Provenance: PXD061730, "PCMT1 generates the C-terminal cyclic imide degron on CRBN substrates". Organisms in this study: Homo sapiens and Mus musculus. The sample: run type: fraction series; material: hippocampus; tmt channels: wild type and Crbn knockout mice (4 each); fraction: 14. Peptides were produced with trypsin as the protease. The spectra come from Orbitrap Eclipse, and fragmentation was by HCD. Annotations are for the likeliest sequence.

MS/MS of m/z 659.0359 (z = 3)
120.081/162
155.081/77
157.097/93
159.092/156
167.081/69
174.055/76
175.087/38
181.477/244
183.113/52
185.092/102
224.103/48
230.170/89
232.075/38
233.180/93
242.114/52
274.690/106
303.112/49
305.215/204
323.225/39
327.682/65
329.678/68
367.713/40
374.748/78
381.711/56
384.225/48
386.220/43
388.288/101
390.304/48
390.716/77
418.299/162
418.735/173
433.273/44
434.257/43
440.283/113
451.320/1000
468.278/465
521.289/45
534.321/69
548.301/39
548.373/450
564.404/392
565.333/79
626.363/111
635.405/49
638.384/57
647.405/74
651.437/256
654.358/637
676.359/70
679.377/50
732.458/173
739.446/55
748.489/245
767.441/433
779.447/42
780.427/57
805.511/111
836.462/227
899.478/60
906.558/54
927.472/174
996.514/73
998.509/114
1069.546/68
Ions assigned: 155.08 is internal GP, 157.10 is internal PS-CO, 159.09 is W immonium, 167.08 is internal PS-H2O, 185.09 is internal PS, 224.10 is internal GPS-H2O, 232.08 is internal C[+57.0215]A, 242.11 is internal GPS, 303.11 is internal C[+57.0215]AA, 305.22 is cleaved tag, 374.75 is y(4) 2+, 440.28 is a(1), 451.32 is y(1), 468.28 is b(1), 564.40 is y(2), 626.36 is a(2), 651.44 is y(3), 654.36 is b(2), 739.45 is a(3), 748.49 is y(4), 767.44 is b(3), 805.51 is y(5), 899.48 is a(4), 906.56 is y(6), 927.47 is b(4), 998.51 is b(5), 1069.55 is b(6)
Putative peptide: [+304.2071]-YWLC[+57.0215]AATGPSIK[+304.2071]
Certainty: firm
PTMs: a TMTpro tag on the N-terminus, carbamidomethylation on C4 and a TMTpro tag on K12; Chemical formula: C79[13C]14H145N17[15N]4O23S; Theoretical neutral mass: 1974.0894 Da; Matched intensity: 61%; From protein: Small ribosomal subunit protein RACK1 (RACK1, P63244); Position in protein: 246-257; Protein's organism: Homo sapiens